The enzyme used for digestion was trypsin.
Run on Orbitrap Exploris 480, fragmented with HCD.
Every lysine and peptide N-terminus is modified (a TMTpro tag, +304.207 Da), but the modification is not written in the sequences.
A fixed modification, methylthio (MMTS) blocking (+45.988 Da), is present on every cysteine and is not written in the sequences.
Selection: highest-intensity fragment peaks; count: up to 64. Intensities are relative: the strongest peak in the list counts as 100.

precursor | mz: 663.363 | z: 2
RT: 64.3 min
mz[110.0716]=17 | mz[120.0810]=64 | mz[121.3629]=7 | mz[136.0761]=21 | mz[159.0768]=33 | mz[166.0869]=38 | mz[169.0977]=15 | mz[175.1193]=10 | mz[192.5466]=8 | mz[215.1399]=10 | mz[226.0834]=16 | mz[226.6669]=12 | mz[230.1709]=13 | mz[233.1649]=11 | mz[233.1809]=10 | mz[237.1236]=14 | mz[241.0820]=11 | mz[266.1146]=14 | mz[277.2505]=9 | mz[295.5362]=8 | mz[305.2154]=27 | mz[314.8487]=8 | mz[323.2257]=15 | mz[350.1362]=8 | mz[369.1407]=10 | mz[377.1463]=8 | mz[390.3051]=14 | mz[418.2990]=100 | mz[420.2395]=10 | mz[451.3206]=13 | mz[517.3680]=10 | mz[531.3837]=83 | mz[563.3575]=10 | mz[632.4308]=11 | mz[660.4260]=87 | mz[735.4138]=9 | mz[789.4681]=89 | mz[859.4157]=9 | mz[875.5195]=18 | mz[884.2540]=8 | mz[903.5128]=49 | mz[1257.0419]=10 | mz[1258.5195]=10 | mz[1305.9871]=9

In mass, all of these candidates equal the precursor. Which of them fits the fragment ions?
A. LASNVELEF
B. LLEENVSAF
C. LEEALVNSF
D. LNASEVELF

B

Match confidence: near certain
Labelled peaks: 166.0869 is y1 | 237.1236 is y2 | 418.2990 is b1 | 531.3837 is b2 | 660.4260 is b3 | 789.4681 is b4 | 903.5128 is b5 | 390.3051 is a1 | 632.4308 is a3 | 875.5195 is a5 | 159.0768 is internal SA | 120.0810 is imm. F | 305.2154 is whole tag